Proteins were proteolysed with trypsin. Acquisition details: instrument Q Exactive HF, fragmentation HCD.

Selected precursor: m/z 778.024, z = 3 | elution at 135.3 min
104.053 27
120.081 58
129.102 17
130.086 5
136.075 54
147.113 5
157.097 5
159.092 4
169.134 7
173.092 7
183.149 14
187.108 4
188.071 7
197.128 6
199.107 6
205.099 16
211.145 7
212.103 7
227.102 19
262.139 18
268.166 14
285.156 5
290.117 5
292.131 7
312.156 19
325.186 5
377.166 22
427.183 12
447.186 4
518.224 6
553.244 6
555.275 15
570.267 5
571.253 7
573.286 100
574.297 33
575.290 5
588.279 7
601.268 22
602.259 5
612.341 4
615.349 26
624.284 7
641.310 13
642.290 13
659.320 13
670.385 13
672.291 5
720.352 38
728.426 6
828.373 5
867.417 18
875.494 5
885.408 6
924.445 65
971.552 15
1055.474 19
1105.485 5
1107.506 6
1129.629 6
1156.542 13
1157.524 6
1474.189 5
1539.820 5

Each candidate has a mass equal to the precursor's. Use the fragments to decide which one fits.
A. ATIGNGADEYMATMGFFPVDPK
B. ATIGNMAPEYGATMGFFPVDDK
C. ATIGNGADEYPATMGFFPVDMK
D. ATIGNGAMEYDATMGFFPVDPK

ATIGNMAPEYGATMGFFPVDDK (B).

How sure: 0.99
Ion assignments: immonium M (104.05); immonium F (120.08); y1-H2O (129.10); y1-NH3 (130.09); immonium Y (136.08); y1 (147.11); int(PV-CO) (169.13); b2 (173.09); int(PV) (197.13); int(PE-CO) (199.11); int(PE) (227.10); y2 (262.14); b3-H2O (268.17); int(IGN) (285.16); int(TMG) (290.12); int(YGA) (292.13); int(PVD) (312.16); b4-H2O (325.19); y3 (377.17); int(PVDD) (427.18); int(PEYG) (447.19); int(PEYGA) (518.22); y5-H2O (555.28); b6-H2O (570.27); b6-NH3 (571.25); y5 (573.29); b6 (588.28); b7-H2O (641.31); b7-NH3 (642.29); b7 (659.32); y6 (720.35); y15-H2O++ (828.37); y7 (867.42); b9 (885.41); y8 (924.45); y9 (1055.47); b11 (1105.49); y10 (1156.54)